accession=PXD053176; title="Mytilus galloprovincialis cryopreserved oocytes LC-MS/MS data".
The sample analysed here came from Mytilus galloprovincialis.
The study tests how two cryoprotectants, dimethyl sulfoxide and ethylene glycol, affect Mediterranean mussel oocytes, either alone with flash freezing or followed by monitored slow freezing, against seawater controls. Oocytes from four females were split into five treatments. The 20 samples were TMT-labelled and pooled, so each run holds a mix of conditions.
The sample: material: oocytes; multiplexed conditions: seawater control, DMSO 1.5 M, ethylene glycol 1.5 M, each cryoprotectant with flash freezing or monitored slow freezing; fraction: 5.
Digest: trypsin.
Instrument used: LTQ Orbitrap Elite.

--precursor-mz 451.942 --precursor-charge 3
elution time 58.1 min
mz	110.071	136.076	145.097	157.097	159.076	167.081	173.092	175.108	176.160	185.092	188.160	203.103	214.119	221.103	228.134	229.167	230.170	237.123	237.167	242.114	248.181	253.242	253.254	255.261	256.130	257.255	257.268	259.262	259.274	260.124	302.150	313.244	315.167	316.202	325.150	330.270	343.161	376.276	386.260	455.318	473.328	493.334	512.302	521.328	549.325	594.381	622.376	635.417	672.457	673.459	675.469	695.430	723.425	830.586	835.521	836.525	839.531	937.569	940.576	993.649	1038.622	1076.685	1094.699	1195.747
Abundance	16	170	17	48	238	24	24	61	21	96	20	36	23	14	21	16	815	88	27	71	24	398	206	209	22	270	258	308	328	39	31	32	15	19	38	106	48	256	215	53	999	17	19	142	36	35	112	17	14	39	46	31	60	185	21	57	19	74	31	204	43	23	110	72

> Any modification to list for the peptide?
Yes, this peptide carries a TMT 6/10/11-plex tag on K6 and a TMT 6/10/11-plex tag on K8.

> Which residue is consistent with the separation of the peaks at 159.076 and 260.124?
gap=101.048; residue=threonine (T); residue mass=101.048

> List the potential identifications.
SATTYK[TMT6plex]PK[TMT6plex]
Confidence: 99%

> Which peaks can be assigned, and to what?
136.076  imm. Y
159.076  b2
230.170  whole tag
237.167  y2(2+)
242.114  b3-H2O
260.124  b3
343.161  b4-H2O
376.276  y1
455.318  y2-H2O
473.328  y2
622.376  int(TYK[TMT6plex])
723.425  int(TTYK[TMT6plex])
830.586  y3
993.649  y4
1076.685  y5-H2O
1094.699  y5
1195.747  y6